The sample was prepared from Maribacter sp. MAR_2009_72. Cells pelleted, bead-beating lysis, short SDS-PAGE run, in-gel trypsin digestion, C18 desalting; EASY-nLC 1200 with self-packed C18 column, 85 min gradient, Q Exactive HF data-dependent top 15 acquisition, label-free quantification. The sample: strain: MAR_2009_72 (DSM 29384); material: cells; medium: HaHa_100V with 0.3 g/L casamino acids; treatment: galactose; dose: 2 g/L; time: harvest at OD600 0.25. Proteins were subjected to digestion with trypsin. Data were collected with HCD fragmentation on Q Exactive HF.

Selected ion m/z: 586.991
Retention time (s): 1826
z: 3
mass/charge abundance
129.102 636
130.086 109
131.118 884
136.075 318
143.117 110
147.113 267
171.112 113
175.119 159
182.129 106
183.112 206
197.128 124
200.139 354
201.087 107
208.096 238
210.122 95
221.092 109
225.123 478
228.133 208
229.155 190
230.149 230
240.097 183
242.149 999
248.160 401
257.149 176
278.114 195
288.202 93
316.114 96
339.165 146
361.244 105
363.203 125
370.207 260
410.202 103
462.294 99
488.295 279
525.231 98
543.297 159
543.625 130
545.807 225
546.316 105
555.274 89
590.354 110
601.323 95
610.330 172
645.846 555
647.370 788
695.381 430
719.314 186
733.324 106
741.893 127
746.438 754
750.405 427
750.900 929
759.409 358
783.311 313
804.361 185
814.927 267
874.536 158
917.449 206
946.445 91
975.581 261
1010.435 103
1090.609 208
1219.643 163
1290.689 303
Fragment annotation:
147.113,y1
248.160,y2
361.244,y3
462.294,y4
590.354,y6
647.370,y7
746.438,y8
874.536,y9
975.581,y10
488.295,y10²⁺
1090.609,y11
545.807,y11²⁺
1219.643,y12
610.330,y12²⁺
1290.689,y13
645.846,y13²⁺
695.381,y14²⁺
759.409,y15²⁺
242.149,b2
370.207,b3
129.102,y1-H2O
130.086,y1-NH3
230.149,y2-H2O
601.323,y12-H2O²⁺
750.405,y15-H2O²⁺
750.900,y15-NH3²⁺
814.927,y16-NH3²⁺
225.123,b2-NH3
143.117,internal VA-CO
171.112,internal VA
200.139,internal QV-CO
201.087,internal AE
228.133,internal QV
316.114,internal AED
Best match: LQQVAEDTKVGGATLTK
Est. probability: 0.99
Not ruled out: none found
Calculated mass: 1757.9523 Da
Explained intensity: 67%
Backbone bonds with an ion: 14 of 16
Observed mass: 1757.951 Da